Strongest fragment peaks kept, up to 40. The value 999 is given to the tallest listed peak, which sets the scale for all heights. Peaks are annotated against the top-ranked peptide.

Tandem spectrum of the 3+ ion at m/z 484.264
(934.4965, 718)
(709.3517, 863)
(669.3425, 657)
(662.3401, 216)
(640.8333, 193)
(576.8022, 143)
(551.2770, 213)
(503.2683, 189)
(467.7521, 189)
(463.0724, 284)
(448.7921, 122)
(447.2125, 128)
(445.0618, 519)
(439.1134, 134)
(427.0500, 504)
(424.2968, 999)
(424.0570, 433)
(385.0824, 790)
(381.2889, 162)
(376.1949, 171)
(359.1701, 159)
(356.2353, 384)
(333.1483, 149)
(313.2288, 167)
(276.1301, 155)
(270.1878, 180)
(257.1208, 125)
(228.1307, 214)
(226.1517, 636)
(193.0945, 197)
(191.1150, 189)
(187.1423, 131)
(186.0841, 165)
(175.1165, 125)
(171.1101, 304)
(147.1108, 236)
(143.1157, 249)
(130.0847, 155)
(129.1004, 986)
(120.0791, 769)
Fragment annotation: 120.0791 imm(F), 129.1004 y1-H2O, 130.0847 y1-NH3, 143.1157 a2, 147.1108 y1, 171.1101 b2, 186.0841 internal GGA, 191.1150 y3++, 228.1307 b3, 276.1301 internal GAF, 333.1483 internal GGAF, 467.7521 y9++, 503.2683 y10++, 576.8022 y11++, 640.8333 y13++, 669.3425 y14++, 709.3517 y7, 934.4965 y9
Best match: LGGAFAPKPSSGPHK
Assignment confidence: 99%
Modified residues: none
Theoretical neutral mass: 1449.7728 Da
Matched intensity: 49%
Bond coverage: 9 of 14

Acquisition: The material is from Arabidopsis thaliana. Proteins were subjected to digestion with trypsin. Acquisition: HCD on Orbitrap Exploris 480.